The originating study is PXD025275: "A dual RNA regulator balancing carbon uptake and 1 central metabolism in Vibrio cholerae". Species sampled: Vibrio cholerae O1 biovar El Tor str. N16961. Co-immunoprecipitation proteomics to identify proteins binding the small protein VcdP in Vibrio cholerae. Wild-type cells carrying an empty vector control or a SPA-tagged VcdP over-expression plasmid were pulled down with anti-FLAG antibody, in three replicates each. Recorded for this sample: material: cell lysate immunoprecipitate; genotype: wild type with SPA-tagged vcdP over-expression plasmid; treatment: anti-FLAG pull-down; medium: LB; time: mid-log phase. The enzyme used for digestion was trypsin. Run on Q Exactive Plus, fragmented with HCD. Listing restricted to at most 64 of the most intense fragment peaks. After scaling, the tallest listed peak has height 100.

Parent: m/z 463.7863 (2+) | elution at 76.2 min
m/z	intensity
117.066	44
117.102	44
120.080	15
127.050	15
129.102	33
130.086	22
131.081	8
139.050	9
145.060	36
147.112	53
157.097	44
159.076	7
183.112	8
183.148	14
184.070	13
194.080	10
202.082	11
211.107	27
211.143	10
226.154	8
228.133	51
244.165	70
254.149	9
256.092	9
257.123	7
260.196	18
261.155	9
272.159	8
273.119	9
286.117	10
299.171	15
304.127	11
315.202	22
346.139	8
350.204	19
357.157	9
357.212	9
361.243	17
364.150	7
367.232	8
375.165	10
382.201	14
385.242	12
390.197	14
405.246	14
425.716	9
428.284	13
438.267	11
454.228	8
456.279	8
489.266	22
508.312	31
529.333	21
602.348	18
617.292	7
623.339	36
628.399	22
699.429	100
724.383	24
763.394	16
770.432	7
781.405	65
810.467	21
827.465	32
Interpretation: VQAVTLAPK
Match confidence: 99%
Not ruled out: -
Chemical formula: C42H75N11O12; Calculated mass: 925.5597 Da; Error: -1.7 ppm; Bond coverage: 7 of 8; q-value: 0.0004; Species: Vibrio cholerae
Interpreted peaks:
mz,ion
147.112,y1
244.165,y2
315.202,y3
428.284,y4
529.333,y5
628.399,y6
228.133,b2
299.171,b3
129.102,y1-H2O
130.086,y1-NH3
226.154,y2-H2O
810.467,y8-NH3
405.246,y8-H2O^2+
211.107,b2-NH3
254.149,internal AVT-H2O
272.159,internal AVT
385.242,internal AVTL